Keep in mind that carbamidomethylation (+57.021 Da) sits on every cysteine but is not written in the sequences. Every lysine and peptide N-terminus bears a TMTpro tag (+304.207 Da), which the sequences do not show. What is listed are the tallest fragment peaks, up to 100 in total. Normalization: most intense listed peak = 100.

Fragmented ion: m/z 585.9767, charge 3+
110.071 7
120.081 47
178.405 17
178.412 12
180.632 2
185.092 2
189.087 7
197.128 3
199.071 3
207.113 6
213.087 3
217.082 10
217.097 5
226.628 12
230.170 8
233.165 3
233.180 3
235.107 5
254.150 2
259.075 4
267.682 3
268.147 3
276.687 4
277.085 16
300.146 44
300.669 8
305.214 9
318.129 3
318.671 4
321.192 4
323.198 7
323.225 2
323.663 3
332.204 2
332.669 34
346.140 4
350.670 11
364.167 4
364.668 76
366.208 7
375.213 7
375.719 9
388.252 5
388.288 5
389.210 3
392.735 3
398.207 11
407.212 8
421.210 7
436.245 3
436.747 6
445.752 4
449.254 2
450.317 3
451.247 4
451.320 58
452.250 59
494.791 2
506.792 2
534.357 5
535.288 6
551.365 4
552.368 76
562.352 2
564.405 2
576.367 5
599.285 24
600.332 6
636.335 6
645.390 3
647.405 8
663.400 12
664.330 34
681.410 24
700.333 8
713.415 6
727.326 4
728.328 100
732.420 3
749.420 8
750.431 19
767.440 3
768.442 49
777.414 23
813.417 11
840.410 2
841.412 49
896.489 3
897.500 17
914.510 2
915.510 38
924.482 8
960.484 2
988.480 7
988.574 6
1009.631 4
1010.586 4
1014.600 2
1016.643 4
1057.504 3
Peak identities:
451.320: y1
552.368: y2
276.687: y2++
681.410: y3
768.442: y4
915.510: y5
452.250: b1
599.285: b2
728.328: b3
841.412: b4
988.480: b5
534.357: y2-H2O
267.682: y2-H2O++
663.400: y3-H2O
332.204: y3-H2O++
750.431: y4-H2O
375.719: y4-H2O++
897.500: y5-H2O
449.254: y5-H2O++
1010.586: y6-H2O
535.288: b2-CH4SO
664.330: b3-CH4SO
777.414: b4-CH4SO
924.482: b5-CH4SO
1057.504: b6-H2O
700.333: a3
813.417: a4
960.484: a5
189.087: int. SE-CO
199.071: int. SE-H2O
207.113: int. FS-CO
217.082: int. SE
217.097: int. FS-H2O
235.107: int. FS
259.075: int. M(+15.99)E-H2O
277.085: int. M(+15.99)E
318.129: int. SET
120.081: F immonium
305.214: whole tag
Leading candidate: M(+15.99)M(+15.99)EIFSETK
Match probability: 99%
Mods: oxidation on M1 and oxidation on M2 | Monoisotopic mass: 1754.9080 Da | Mass error: +0.2 ppm | Intensity explained: 63% | Bond coverage: 8 of 8 | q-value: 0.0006 | Taxon: Homo sapiens | Observed mass: 1754.908 Da | Order taken from the database: none

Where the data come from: The biological material was derived from Homo sapiens. Conditions of this sample: strain: HCT116; material: cell lysate; extract: soluble fraction after 48-58 °C heat gradient; multiplexed treatments: water control, O-acetyl-ADP-ribose, ADP-ribose, nicotinamide, NAD, AMP (1 mM each). Digestion enzyme: trypsin. Acquisition details: instrument Orbitrap Fusion Lumos, fragmentation HCD.